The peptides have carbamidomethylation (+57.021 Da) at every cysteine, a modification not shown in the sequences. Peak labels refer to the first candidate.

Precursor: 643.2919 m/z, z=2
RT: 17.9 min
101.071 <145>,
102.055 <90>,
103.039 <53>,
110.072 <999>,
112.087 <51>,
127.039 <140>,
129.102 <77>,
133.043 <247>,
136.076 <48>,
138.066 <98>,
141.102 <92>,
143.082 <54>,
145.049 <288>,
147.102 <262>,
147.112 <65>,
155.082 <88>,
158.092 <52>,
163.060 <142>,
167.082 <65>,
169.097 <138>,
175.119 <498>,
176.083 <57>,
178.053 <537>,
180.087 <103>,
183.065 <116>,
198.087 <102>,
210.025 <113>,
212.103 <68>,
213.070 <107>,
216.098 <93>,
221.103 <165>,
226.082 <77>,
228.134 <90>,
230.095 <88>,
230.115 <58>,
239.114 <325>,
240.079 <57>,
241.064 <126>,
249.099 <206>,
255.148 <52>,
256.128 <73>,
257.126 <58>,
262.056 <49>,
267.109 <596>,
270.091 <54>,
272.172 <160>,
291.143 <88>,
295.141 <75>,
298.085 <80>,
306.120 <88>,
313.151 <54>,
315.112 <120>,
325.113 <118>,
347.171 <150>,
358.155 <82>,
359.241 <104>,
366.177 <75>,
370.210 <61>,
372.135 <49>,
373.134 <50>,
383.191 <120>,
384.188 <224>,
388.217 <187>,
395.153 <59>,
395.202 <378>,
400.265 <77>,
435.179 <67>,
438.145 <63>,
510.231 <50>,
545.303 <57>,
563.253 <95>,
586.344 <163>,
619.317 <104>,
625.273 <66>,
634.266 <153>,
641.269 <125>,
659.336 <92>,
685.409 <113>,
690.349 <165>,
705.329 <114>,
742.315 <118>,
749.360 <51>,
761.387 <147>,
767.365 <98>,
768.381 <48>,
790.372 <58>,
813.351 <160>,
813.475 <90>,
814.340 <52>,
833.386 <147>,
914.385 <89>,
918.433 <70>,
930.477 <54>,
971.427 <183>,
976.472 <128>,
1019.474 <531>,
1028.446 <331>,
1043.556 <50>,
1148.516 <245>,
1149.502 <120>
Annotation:
- imm. H, 110.072
- b2+, 267.109
- y8+, 1019.474
- y1+, 175.119
- a2+, 239.114
- imm. C(cam), 133.043
- y9+, 1148.516
- b2-H2O+, 249.099
- y7+, 833.386
- imm. Q, 101.071
- y6+, 705.329
- y3+, 359.241
- imm. E, 102.055
- b3-H2O+, 435.179
- y5+, 545.303
- y1-NH3+, 158.092
- imm. R-NH3, 112.087
ID: HEWQCGEALR (99%)
Modified residues: only the fixed ones
Precursor error: +1.8 ppm
Intensity explained: 33%
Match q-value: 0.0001
Source protein: FAM194 C-terminal domain-containing protein (CHLRE_07g322550v5, A0A2K3DJ50)
Species: Chlamydomonas reinhardtii
Residues whose order the peaks leave open: G6-E7, A8-L9
Another precursor seems to contribute: CPGGTATMDGYR, 2+, precursor 643.27. Ions: b3+ 315.112, b4+ 372.135, y3+ 395.202, y4+ 510.231, y5+ 641.269, y6+ 742.315, y7+ 813.351, y9+ 971.427, y10+ 1028.446

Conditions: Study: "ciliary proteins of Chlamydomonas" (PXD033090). Material from Chlamydomonas reinhardtii was analysed. Conditions of this sample: strain: 21gr (CC-1690, mt+); genotype: wild type; material: cilia. Protein digestion was performed with trypsin. Spectra were acquired by HCD fragmentation; the instrument was Q Exactive HF.